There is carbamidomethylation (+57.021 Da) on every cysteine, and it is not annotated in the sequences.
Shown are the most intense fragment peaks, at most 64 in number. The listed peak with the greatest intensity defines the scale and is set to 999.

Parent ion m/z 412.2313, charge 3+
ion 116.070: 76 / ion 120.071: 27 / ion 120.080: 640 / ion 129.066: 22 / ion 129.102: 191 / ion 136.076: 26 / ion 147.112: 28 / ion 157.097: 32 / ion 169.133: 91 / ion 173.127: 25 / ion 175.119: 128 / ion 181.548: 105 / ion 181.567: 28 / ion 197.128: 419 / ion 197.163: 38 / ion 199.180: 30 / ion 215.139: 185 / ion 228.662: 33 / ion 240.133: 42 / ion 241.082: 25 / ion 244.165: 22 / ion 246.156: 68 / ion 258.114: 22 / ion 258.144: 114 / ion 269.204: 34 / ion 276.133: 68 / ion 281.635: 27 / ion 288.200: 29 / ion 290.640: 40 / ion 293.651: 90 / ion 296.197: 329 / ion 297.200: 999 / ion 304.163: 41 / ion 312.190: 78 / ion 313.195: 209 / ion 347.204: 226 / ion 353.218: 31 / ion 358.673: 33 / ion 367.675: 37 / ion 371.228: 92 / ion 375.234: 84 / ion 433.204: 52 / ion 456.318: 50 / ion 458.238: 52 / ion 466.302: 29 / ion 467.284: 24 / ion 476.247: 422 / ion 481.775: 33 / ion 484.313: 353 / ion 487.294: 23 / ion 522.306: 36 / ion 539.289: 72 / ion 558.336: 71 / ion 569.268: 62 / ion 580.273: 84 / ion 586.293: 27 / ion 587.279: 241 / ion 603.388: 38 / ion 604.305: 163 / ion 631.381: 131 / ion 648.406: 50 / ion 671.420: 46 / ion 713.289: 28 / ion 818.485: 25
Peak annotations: y1 175.119, y2 246.156, y3 347.204, y4 476.247, y5 604.305, b2 258.144, b3 371.228, b4 484.313, b5 631.381, y4-H2O 458.238, y5-H2O 586.293, y5-NH3 587.279, y5-H2O++ 293.651, y6-NH3++ 367.675, b2-H2O 240.133, b3-H2O 353.218, b4-H2O 466.302, b4-NH3 467.284, a4 456.318, a5 603.388, FQ internal 276.133, imm(F) 120.080
Proposed sequence: KELIFQETAR (confidence 0.99)
Modifications: none; Molecular formula: C55H91N15O17; Matched intensity: 44%; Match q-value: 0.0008; Measured neutral mass: 1233.672 Da; Specificity: one end was not made by the enzyme; Stretches of unproven order: K1-E2

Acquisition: The origin of the sample is Mus musculus. Sample details: strain: immortalized bone-marrow-derived macrophages (iBMDM); material: cells; genotype: wild type; treatment: Pam3CSK4 priming then transfected Kdo2-lipid A (double stimulation); time: 6 h priming then 24 h transfection. Protease for the digest: trypsin. The instrument was LTQ Orbitrap Elite, and the fragmentation method was HCD.